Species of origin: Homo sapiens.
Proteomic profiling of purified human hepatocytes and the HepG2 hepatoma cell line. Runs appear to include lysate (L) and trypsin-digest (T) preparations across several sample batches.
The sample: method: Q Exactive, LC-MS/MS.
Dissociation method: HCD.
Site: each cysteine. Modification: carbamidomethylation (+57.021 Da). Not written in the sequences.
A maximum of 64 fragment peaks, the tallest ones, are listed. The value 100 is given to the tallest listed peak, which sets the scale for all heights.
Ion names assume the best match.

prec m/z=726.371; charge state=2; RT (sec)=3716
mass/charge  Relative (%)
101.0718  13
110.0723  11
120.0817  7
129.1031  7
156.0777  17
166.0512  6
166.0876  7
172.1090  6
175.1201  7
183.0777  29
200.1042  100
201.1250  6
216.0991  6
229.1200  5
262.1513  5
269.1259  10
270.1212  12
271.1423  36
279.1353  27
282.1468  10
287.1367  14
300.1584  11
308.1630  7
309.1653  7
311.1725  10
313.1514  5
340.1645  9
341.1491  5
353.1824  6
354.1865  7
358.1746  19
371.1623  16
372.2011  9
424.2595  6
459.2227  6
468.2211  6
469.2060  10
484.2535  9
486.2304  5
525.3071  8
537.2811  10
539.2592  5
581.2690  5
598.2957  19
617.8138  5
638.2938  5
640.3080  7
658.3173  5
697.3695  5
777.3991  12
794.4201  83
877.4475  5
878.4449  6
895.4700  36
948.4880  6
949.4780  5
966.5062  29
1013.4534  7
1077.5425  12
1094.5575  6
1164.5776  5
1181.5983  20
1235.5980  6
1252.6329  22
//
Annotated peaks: 200.10 [b2], 794.42 [y7], 271.14 [b3], 895.47 [y8], 183.08 [b2-NH3], 966.51 [y9], 1252.63 [y12], 1181.60 [y11], 358.17 [b4], 598.30 [y5], 156.08 [y1], 287.14 [QAS internal], 101.07 [imm Q], 777.40 [y7-NH3], 1077.54 [y10-NH3], 270.12 [y2], 110.07 [imm H], 269.13 [QAS-H2O internal], 469.21 [b5-NH3], 311.17 [PVN internal], 340.16 [b4-H2O], 484.25 [y4], 525.31 [PVNLT internal], 640.31 [b7-H2O], 1235.60 [y12-NH3], 1094.56 [y10], 468.22 [b5-H2O], 948.49 [y9-H2O], 216.10 [SQ internal], 424.26 [PVNL internal], 172.11 [a2], 878.44 [y8-NH3], 581.27 [y5-NH3], 539.26 [b6-H2O], 341.15 [b4-NH3], 486.23 [b5], 617.81 [y12-H2O^2], 1164.58 [y11-NH3], 658.32 [b7], 949.48 [y9-NH3], 697.37 [y6], 877.45 [y8-H2O]
ID: AQASQATPVNLTNH, probability 99%
Modifications: none
Theoretical neutral mass: 1450.7165 Da
Intensity explained: 78%
Bond coverage: 11 of 13
Protein: Galactose mutarotase (GALM, Q96C23)
Position in protein: 163-176
Neutral mass: 1450.727 Da
Stretches of unproven order: A1-Q2, L11-T12